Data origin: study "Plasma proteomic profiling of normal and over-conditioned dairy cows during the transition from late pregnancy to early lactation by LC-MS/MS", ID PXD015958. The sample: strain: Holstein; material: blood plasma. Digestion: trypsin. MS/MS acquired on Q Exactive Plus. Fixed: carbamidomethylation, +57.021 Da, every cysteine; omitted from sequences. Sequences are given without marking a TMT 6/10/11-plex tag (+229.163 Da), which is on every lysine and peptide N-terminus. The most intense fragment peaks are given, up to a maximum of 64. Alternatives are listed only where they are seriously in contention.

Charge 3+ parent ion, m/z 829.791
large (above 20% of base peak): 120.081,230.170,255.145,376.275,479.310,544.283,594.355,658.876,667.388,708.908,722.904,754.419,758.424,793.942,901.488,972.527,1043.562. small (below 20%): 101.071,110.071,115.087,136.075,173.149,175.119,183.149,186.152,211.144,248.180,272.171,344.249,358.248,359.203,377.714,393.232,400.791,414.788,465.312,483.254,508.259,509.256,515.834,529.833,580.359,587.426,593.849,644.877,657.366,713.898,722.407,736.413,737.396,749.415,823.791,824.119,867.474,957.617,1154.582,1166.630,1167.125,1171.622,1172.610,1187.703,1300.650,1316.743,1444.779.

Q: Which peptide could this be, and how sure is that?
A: KQLETEEQAAFPLGGASPR (0.99)

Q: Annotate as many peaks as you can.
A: imm Q 101.07 | imm F 120.08 | y1 175.12 | int PL-CO 183.15 | int PL 211.14 | whole tag 230.17 | y2-NH3 255.15 | y2 272.17 | b2++ 358.25 | y3 359.20 | y8++ 377.71 | b3++ 414.79 | b4++ 479.31 | int PLGGAS 483.25 | b5++ 529.83 | y6 544.28 | b1 587.43 | b6++ 594.36 | y7 657.37 | b7++ 658.88 | b8-H2O++ 713.90 | b8++ 722.90 | y8-H2O 736.41 | y8-NH3 737.40 | b9-H2O++ 749.42 | y8 754.42 | b9++ 758.42 | b10++ 793.94 | precursor-H2O+++ 823.79 | precursor-NH3+++ 824.12 | b11++ 867.47 | y9 901.49 | b4 957.62 | y10 972.53 | y11 1043.56 | y12 1171.62 | b6 1187.70 | b7 1316.74

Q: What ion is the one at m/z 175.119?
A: The ion at m/z 175.119 is y1, corresponding to the last residue (R), charge 1+.

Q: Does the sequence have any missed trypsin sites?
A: Missed sites: 1, after K1.